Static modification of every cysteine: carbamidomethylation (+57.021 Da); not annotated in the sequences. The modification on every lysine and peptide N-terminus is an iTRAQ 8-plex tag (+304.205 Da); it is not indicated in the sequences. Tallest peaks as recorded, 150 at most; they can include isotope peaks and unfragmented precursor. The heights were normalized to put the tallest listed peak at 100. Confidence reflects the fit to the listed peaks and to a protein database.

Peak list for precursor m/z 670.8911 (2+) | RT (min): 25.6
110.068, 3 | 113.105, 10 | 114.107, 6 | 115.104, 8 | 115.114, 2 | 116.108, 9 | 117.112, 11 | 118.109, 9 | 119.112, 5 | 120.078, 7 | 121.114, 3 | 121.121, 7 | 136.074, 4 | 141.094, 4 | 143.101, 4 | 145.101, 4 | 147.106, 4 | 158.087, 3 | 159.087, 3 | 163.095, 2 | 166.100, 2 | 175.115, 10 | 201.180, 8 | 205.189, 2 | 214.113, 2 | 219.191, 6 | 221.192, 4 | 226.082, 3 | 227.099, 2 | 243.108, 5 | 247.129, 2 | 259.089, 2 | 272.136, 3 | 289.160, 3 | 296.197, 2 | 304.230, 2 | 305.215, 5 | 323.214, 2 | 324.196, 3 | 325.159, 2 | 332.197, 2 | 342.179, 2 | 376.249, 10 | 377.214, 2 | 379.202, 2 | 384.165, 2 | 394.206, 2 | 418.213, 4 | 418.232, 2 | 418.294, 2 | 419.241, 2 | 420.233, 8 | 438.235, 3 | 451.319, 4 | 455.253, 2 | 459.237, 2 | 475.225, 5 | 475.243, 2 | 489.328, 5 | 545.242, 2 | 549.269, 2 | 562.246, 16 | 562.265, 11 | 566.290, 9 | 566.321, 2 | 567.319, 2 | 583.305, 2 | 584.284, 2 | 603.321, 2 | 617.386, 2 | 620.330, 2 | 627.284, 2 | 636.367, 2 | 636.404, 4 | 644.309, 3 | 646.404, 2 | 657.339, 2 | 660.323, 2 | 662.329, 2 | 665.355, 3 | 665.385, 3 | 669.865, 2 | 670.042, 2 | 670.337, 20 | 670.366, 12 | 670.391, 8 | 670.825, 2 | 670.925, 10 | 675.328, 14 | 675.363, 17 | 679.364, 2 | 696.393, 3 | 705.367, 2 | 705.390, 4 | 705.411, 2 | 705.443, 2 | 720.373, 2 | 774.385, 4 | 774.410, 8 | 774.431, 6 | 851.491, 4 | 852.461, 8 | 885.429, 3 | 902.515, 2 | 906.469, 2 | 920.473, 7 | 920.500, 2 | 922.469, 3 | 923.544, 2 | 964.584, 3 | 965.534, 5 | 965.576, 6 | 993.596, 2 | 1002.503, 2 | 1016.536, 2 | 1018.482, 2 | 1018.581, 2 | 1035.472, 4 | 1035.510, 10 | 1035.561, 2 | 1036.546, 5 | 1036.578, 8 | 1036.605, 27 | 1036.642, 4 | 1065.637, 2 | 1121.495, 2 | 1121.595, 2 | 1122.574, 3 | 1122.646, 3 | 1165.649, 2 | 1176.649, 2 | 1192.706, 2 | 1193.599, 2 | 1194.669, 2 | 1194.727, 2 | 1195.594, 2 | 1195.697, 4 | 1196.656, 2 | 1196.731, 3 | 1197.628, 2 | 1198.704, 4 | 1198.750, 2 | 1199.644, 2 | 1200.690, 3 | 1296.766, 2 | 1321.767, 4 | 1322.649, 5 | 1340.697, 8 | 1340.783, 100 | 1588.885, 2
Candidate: ALFSQITTR
Est. probability: 90%
Theoretical neutral mass: 1339.7767 Da
Precursor error: -6.7 ppm
Explained intensity: 32%
Backbone bonds with an ion: 6 of 8
Protein match: NAD(P)-binding domain-containing protein (Ahy_A04g019770, A0A445DGI7)
Protein positions: 817-825
Organism: Arachis hypogaea
Neutral mass: 1339.768 Da
Matched peaks: 377.214 (y3), 705.390 (y6), 852.461 (y7), 965.534 (y8), 376.249 (b1), 489.328 (b2), 636.404 (b3), 851.491 (b5), 964.584 (b6), 1065.637 (b7), 418.213 (y7-NH3++), 705.411 (b4-H2O), 1340.783 (p), 305.215 (cleaved tag), 113.105 (reporter ion), 114.107 (reporter ion), 115.104 (reporter ion), 115.114 (reporter ion), 116.108 (reporter ion), 117.112 (reporter ion), 118.109 (reporter ion), 119.112 (reporter ion), 121.114 (reporter ion), 121.121 (reporter ion)

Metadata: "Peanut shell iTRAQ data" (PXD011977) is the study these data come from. The sample was prepared from Arachis hypogaea. Conditions of this sample: run type: fraction series; material: shell; extract: high-pH reversed-phase peptide fraction; itraq channels: mixed treatment conditions. Digested with trypsin. The instrument used was TripleTOF 5600.